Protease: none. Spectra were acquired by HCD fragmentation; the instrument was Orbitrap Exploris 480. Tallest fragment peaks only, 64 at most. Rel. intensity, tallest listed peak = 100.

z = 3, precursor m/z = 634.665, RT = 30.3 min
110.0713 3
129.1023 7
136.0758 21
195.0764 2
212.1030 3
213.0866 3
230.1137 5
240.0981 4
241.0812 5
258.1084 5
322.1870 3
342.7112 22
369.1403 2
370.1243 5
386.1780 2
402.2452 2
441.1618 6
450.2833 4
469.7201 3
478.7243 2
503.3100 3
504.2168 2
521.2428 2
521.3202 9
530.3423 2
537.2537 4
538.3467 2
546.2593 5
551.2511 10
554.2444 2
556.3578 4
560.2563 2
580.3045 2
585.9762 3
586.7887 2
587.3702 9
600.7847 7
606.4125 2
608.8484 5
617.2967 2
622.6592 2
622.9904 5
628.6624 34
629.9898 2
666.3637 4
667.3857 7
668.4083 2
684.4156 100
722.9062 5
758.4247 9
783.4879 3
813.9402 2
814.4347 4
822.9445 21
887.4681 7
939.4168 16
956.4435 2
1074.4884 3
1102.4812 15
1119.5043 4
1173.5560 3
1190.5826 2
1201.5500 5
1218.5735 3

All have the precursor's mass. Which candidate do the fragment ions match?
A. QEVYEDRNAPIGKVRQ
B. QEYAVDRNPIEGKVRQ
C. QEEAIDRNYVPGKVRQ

Option C: QEEAIDRNYVPGKVRQ. How many b and y ions match? 6 for A, 7 for B and 17 for C.

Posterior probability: 99%
Explained peaks:
684.42  y6+
628.66  p-H2O+++
342.71  y6++
136.08  Imm-Y
822.94  y14++
939.42  b8-NH3+
1102.48  b9-NH3+
551.25  b9-H2O++
758.42  y13++
600.78  b10-H2O++
667.39  y6-NH3+
887.47  y15++
441.16  b4-NH3+
230.11  a2+
241.08  b2-NH3+
370.12  b3-NH3+
1201.55  b10-NH3+
722.91  y12++
258.11  b2+
608.85  y10++
666.36  y11++
240.10  b2-H2O+
814.43  y14-NH3++
1119.50  b9+
783.49  y7+
1218.57  b10+
469.72  b8-H2O++
554.24  b5-NH3+
560.26  b9++
956.44  b8+
386.18  DRN internal
813.94  y14-H2O++
478.72  b8++
538.35  PGKVR internal
369.14  b3-H2O+
402.25  y3+
1190.58  a10+
530.34  y4+